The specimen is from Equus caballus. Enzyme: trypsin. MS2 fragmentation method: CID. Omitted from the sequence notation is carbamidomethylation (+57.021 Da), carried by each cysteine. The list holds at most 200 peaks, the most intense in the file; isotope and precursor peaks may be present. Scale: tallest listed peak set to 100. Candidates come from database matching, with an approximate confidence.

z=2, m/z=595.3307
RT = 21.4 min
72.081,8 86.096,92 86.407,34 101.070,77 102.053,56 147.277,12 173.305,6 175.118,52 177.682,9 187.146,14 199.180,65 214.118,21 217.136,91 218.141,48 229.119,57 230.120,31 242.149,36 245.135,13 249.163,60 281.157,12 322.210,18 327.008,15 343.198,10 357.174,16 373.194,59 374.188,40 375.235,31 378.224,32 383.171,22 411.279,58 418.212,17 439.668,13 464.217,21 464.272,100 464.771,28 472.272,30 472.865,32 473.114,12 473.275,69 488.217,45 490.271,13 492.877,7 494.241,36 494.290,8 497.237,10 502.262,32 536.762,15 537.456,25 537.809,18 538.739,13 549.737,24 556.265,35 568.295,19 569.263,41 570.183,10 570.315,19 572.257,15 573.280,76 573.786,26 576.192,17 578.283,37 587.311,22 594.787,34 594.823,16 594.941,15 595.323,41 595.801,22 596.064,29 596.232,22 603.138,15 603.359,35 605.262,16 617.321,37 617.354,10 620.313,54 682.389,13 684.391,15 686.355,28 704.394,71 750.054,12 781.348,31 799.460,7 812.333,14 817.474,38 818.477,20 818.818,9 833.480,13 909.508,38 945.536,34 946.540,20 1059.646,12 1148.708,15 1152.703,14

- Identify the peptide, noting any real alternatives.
  MIQLTLEVSR [99%]

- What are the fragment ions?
  175.12 is y1+ | 490.27 is y4+ | 704.39 is y6+ | 817.47 is y7+ | 945.54 is y8+ | 473.28 is y8++ | 245.14 is b2+ | 373.19 is b3+ | 587.31 is b5+ | 799.46 is y7-H2O+ | 464.27 is y8-H2O++ | 682.39 is b6-H2O+ | 217.14 is a2+ | 343.20 is internal-QLT | 72.08 is imm V | 86.10 is imm L/I | 101.07 is imm Q | 464.77 is y8-H2O++ iso1 | 818.48 is y7+ iso1 | 946.54 is y8+ iso1

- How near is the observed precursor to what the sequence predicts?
  Computed m/z 595.3341, giving -5.7 ppm error.